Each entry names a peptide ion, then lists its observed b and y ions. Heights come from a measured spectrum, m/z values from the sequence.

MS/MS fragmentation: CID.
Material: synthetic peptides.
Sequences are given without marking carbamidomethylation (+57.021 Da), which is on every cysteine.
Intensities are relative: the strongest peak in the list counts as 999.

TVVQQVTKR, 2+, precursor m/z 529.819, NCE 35
(429.76;999) y7²⁺,
(759.45;310) y6,
(858.52;300) y7,
(631.39;280) y5,
(201.12;180) b2,
(404.26;130) y3,
(503.33;130) y4,
(479.30;70) y8²⁺,
(175.12;60) y1,
(380.23;50) y6²⁺,
(303.21;40) y2,
(300.19;30) b3,
(655.38;30) b6,
(428.25;20) b4,
(556.31;20) b5,
(756.43;20) b7

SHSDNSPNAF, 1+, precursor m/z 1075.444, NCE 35
(910.36;999) b9,
(628.23;729) b6,
(448.22;260) y4,
(851.35;240) y8,
(839.33;220) b8,
(541.20;150) b5,
(535.25;80) y5,
(649.29;60) y6,
(427.16;50) b4,
(988.41;50) y9,
(764.32;30) y7,
(725.28;20) b7

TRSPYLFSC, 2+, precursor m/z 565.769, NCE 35
(865.46;999) b7,
(266.08;649) y2,
(718.39;549) b6,
(413.15;375) y3,
(605.30;250) b5,
(952.49;237) b8,
(526.23;187) y4,
(179.05;162) y1,
(476.75;62) b8²⁺,
(258.16;37) b2,
(433.23;37) b7²⁺,
(786.35;37) y6,
(873.38;37) y7,
(345.19;25) b3,
(442.24;12) b4

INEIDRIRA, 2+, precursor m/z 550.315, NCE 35
(515.34;999) y4,
(505.79;210) b8²⁺,
(258.17;110) y4²⁺,
(372.23;80) y6²⁺,
(436.75;60) y7²⁺,
(493.77;60) y8²⁺,
(357.18;50) b3,
(585.29;40) b5,
(228.13;30) b2,
(359.24;20) y3,
(470.26;20) b4,
(741.39;20) b6,
(854.47;20) b7,
(872.49;20) y7

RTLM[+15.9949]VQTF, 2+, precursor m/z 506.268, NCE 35
(423.73;999) b7²⁺,
(745.40;825) b6,
(267.13;565) y2,
(846.45;391) b7,
(166.09;217) y1,
(617.34;217) b5,
(395.19;130) y3,
(518.28;130) b4,
(494.26;87) y4,
(373.20;43) b6²⁺

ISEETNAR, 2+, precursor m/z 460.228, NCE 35
(719.33;999) y6,
(590.29;470) y5,
(806.36;440) y7,
(201.12;390) b2,
(360.20;240) y3,
(403.69;190) y7²⁺,
(175.12;110) y1,
(330.17;90) b3,
(560.26;80) b5,
(246.16;60) y2,
(674.30;40) b6,
(745.34;40) b7,
(231.13;30) y4²⁺

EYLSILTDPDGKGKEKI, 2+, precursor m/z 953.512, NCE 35
(971.55;999) y9,
(935.47;470) b8,
(887.96;400) b16²⁺,
(759.47;370) y7,
(1300.71;250) y12,
(1187.63;230) y11,
(707.40;200) y13²⁺,
(1086.58;130) y10,
(888.99;100) y16²⁺,
(823.92;90) b15²⁺,
(750.92;80) y14²⁺,
(574.36;70) y5,
(807.46;70) y15²⁺,
(1147.55;60) b10,
(493.23;50) b4,
(606.31;50) b5,
(1500.83;50) y14,
(1517.78;50) b14,
(702.45;40) y6,
(719.40;40) b6,
(1413.79;40) y13,
(406.20;30) b3,
(820.45;30) b7,
(1646.83;30) b15,
(389.24;20) y3,
(650.86;20) y12²⁺,
(874.50;20) y8,
(1332.67;20) b12,
(293.11;10) b2,
(517.33;10) y4,
(543.79;10) y10²⁺

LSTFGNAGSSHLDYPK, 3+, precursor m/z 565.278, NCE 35
(747.35;999) y14²⁺,
(623.30;361) y12²⁺,
(696.83;361) y13²⁺,
(790.87;234) y15²⁺,
(594.79;64) y11²⁺,
(201.12;42) b2,
(502.25;21) y9²⁺

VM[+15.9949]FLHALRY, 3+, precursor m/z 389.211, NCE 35
(460.26;999) y7²⁺,
(533.78;939) y8²⁺,
(322.66;340) b5²⁺,
(522.30;330) y4,
(330.18;300) y5²⁺,
(451.27;120) y3,
(247.11;110) b2,
(358.18;60) b6²⁺,
(659.36;60) y5,
(507.26;50) b4,
(261.66;30) y4²⁺,
(338.18;20) y2,
(394.18;20) b3,
(492.78;10) b8²⁺,
(644.32;10) b5

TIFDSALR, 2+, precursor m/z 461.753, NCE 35
(708.37;999) y6,
(215.14;290) b2,
(561.30;80) y5,
(354.69;40) y6²⁺,
(446.27;40) y4,
(362.21;30) b3,
(175.12;20) y1,
(288.20;10) y2,
(359.24;10) y3

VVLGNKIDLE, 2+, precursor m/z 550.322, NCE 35
(901.50;999) y8,
(952.58;370) b9,
(451.25;360) y8²⁺,
(788.41;350) y7,
(476.79;290) b9²⁺,
(199.14;260) b2,
(839.50;190) b8,
(724.47;160) b7,
(261.14;90) y2,
(500.79;90) y9²⁺,
(731.39;90) y6,
(312.23;80) b3,
(369.25;50) b4,
(376.17;50) y3,
(483.29;50) b5,
(489.26;50) y4,
(420.25;40) b8²⁺,
(611.39;40) b6,
(617.35;40) y5,
(362.74;20) b7²⁺,
(1000.57;20) y9

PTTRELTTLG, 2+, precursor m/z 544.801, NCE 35
(450.74;999) b8²⁺,
(900.48;826) b8,
(507.28;615) b9²⁺,
(698.38;615) b6,
(799.43;500) b7,
(391.22;442) y4,
(400.22;423) b7²⁺,
(456.26;211) b4,
(890.49;154) y8,
(189.12;135) y2,
(293.15;96) b5²⁺,
(349.70;96) b6²⁺,
(585.30;96) b5,
(290.17;77) y3,
(395.23;77) y7²⁺,
(991.54;58) y9,
(199.11;38) b2,
(445.75;38) y8²⁺,
(504.30;38) y5,
(789.45;19) y7

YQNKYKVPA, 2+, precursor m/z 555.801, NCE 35
(924.49;999) b7,
(187.11;350) y2,
(511.28;200) b8²⁺,
(534.27;190) b4,
(825.43;160) b6,
(462.75;140) b7²⁺,
(819.47;140) y7,
(286.18;60) y3,
(292.13;60) b2,
(697.33;50) b5,
(577.33;40) y5,
(414.27;30) y4,
(705.43;30) y6,
(406.17;20) b3,
(410.24;20) y7²⁺,
(474.27;20) y8²⁺